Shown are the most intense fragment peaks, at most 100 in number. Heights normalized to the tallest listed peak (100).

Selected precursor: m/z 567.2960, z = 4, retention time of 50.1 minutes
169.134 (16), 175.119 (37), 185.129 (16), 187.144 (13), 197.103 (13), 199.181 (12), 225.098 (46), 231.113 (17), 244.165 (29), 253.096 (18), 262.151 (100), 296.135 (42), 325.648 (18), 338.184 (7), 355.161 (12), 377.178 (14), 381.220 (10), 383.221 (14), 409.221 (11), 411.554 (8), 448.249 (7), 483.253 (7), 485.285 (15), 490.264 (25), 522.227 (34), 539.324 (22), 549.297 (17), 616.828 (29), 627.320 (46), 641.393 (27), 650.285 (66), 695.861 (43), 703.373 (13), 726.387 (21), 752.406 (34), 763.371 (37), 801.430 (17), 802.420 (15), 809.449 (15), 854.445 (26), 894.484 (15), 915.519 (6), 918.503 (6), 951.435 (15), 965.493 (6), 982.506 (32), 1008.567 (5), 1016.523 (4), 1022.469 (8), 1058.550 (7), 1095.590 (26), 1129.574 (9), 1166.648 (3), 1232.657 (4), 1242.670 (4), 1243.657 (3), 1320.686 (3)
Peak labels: 175.119 y1, 185.129 int LA, 197.103 a2, 225.098 b2, 262.151 y2, 296.135 b3, 325.648 b6 2+, 338.184 int SHL, 355.161 int PEQ, 377.178 y3, 409.221 int LASH, 411.554 y10 3+, 490.264 y4, 522.227 b5, 616.828 y10 2+, 627.320 y5, 650.285 b6, 695.861 y12 2+, 726.387 y6, 752.406 y13 2+, 763.371 b7, 854.445 y7, 982.506 y8, 1016.523 b10-H2O, 1095.590 y9, 1232.657 y10
Likeliest peptide: HSAPEQLLASHLQQVHLDSR
P(correct): 0.99
Molecular formula: C97H156N32O31 | Monoisotopic mass: 2265.1614 Da | Precursor mass error: -2.9 ppm | Backbone bonds with an ion: 16 of 19 | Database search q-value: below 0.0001 | Protein match: Protein Shroom4 (Shroom4, Q1W617) | Position in protein: 411-430 | Residues whose order the peaks leave open: H1-S2, P4-E5, A9-S10

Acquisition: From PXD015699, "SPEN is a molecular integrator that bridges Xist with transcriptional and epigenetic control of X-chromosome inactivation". The analysed material came from Mus musculus. Proteolytic enzyme: trypsin. Mass spectrometer: Q Exactive HF-X. Fragmentation method: HCD.